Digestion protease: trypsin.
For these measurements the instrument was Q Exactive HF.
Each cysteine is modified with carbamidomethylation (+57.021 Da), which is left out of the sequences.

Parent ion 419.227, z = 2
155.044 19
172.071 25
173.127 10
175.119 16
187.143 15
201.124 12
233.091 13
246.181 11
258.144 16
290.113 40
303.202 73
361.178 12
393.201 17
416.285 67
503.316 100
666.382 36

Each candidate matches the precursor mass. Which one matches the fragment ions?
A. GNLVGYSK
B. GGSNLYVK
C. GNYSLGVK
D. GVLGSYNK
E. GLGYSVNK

C, sequence GNYSLGVK.

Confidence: firm, 99%
Fragment matches:
| m/z | ion |
|---|---|
| 155.044 | b2-NH3 |
| 172.071 | b2 |
| 173.127 | internal-SL-CO |
| 201.124 | internal-SL |
| 246.181 | y2 |
| 258.144 | internal-SLG |
| 303.202 | y3 |
| 416.285 | y4 |
| 503.316 | y5 |
| 666.382 | y6 |